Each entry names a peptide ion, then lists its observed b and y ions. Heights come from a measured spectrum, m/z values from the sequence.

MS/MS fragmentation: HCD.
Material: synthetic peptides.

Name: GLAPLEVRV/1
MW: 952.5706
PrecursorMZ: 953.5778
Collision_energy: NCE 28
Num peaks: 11
242.150 57 b(3)
274.187 143 y(2)
339.203 86 b(4)
373.256 999 y(3)
452.287 57 b(5)
581.329 143 b(6)
680.398 171 b(7)
712.435 200 y(6)
783.472 57 y(7)
836.499 371 b(8)
896.556 57 y(8)

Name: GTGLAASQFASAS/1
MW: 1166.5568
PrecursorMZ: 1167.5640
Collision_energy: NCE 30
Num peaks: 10
159.076 229 b(2)
216.098 999 b(3)
400.219 708 b(5)
471.256 895 b(6)
482.225 333 y(5)
558.288 812 b(7)
686.347 583 b(8)
833.415 687 b(9)
904.452 375 b(10)
991.484 458 b(11)

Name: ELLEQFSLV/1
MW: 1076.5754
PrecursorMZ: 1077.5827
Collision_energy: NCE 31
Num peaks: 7
231.170 60 y(2)
243.134 999 b(2)
356.218 370 b(3)
465.271 40 y(4)
485.261 230 b(4)
613.319 150 b(5)
760.388 160 b(6)

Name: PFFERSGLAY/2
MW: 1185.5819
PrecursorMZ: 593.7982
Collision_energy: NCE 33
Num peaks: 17
182.081 390 y(1)
245.128 280 b(2)
253.118 160 y(2)
339.174 10 b(5)^2
392.197 30 b(3)
411.201 90 b(7)^2
467.743 110 b(8)^2
503.261 80 b(9)^2
521.239 10 b(4)
666.357 80 y(6)
677.341 40 b(5)
795.400 180 y(7)
821.394 150 b(7)
934.478 240 b(8)
942.468 999 y(8)
1005.515 170 b(9)
1089.536 539 y(9)

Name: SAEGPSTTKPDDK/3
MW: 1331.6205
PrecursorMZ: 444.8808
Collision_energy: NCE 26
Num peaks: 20
147.113 120 y(1)
159.076 769 b(2)
262.140 579 y(2)
288.119 60 b(3)
345.140 20 b(4)
352.185 20 y(6)^2
377.167 20 y(3)
402.709 40 y(7)^2
446.225 50 y(8)^2
474.219 340 y(4)
494.751 410 y(9)^2
523.262 999 y(10)^2
587.783 939 y(11)^2
602.314 80 y(5)
623.302 170 y(12)^2
703.362 140 y(6)
804.410 120 y(7)
891.442 120 y(8)
988.495 30 y(9)
1045.516 10 y(10)

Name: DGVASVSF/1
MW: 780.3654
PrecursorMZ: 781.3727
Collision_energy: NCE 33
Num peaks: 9
166.086 90 y(1)
173.056 70 b(2)
253.118 509 y(2)
272.124 999 b(3)
343.161 330 b(4)
352.187 20 y(3)
430.193 250 b(5)
529.262 50 b(6)
616.294 30 b(7)

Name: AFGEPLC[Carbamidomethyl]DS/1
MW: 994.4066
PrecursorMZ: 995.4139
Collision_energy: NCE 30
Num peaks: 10
219.113 90 b(2)
276.134 110 b(3)
381.107 460 y(3)
405.177 90 b(4)
494.192 60 y(4)
502.230 30 b(5)
591.244 999 y(5)
615.314 90 b(6)
775.344 20 b(7)
777.308 20 y(7)

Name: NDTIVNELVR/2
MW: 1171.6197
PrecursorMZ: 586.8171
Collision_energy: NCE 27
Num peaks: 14
175.119 100 y(1)
230.077 420 b(2)
274.187 60 y(2)
331.125 230 b(3)
387.271 70 y(3)
444.209 70 b(4)
472.282 30 y(8)^2
516.314 70 y(4)
630.357 460 y(5)
729.425 999 y(6)
786.363 30 b(7)
842.509 490 y(7)
943.557 390 y(8)
1058.584 40 y(9)